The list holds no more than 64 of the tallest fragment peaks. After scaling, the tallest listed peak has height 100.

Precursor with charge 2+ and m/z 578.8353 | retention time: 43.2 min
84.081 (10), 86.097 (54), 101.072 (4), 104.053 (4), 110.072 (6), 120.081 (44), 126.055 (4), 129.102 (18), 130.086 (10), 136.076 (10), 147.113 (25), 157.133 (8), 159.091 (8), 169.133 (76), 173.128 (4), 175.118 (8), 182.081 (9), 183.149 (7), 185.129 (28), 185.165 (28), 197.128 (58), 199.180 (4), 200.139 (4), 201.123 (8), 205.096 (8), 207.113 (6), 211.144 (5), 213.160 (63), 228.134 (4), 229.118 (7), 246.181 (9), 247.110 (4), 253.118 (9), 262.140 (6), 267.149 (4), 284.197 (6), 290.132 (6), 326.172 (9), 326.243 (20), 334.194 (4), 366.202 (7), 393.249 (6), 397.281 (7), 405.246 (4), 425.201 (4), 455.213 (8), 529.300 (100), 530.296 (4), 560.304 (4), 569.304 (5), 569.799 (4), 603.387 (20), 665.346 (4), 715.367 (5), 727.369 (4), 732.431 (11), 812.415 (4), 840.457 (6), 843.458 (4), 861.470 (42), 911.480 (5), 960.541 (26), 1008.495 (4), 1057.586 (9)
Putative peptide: VPVEEPLFVK, very strong
Modified residues: none
Theoretical neutral mass: 1155.6540 Da
Explained intensity: 64%
Backbone bonds with an ion: 8 of 9
Protein: Smoothelin domain-containing protein (PSYICH_LOCUS10313, A0A9P0CW00)
Explained peaks:
84.08,immonium K-NH3
86.10,immonium L/I
120.08,immonium F
129.10,y1-H2O
130.09,y1-NH3
147.11,y1
169.13,a2
183.15,int. PL-CO
197.13,b2
201.12,int. VE-CO
211.14,int. PL
229.12,int. VE
246.18,y2
326.17,int. PVE
393.25,y3
455.21,int. PVEE
529.30,y9++
603.39,y5
665.35,int. PVEEPL
732.43,y6
843.46,y7-H2O
861.47,y7
911.48,b8
960.54,y8
1057.59,y9

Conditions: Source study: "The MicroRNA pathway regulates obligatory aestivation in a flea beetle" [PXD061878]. Sample from Psylliodes chrysocephalus. Recorded for this sample: material: whole body, adult females (pool of 4). The proteins underwent trypsin digestion. For these measurements the instrument was Q Exactive and fragmentation was done by HCD.